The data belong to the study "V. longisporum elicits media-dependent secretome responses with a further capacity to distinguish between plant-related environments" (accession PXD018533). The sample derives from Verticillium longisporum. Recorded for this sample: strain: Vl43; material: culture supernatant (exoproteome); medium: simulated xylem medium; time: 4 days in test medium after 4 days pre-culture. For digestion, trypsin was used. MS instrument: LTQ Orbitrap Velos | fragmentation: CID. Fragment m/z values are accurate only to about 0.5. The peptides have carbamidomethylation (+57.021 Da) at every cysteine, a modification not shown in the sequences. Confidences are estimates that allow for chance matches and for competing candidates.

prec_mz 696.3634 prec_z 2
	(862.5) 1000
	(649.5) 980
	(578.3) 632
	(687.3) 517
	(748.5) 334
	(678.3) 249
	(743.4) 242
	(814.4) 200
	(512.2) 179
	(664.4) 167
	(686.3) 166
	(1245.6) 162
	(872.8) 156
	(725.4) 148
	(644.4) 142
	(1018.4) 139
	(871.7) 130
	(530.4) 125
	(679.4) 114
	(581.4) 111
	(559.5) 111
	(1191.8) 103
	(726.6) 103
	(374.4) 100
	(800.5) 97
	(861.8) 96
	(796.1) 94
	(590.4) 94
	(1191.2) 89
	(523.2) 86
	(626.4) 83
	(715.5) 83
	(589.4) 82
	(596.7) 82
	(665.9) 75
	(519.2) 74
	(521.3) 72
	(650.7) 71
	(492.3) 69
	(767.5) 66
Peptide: VTDTINVAGM(ox)NLK
Estimated confidence: almost certain, 99%
Modifications: oxidation on M10 | Elemental formula: C58H102N16O21S | Monoisotopic mass: 1390.7126 Da | Error: -0.3 ppm | Explained intensity: 72% | Cleavages seen: 8 of 12 | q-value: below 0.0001 | Neutral mass: 1390.712 Da | Stretches of unproven order: V1-T2, D3-I5, N11-L12
Fragment annotation:
- y3+, 374.4
- b5-H2O+, 512.2
- y4+, 521.3
- b5+, 530.4
- y5+, 578.3
- y11++, 596.7
- b6-H2O+, 626.4
- b6+, 644.4
- y6+, 649.5
- p-H2O++, 687.3
- a7+, 715.5
- b7-H2O+, 725.4
- b7+, 743.4
- y7+, 748.5
- b8+, 814.4
- y8+, 862.5
- b9+, 871.7
- b10+, 1018.4
- y11+, 1191.8
- b12+, 1245.6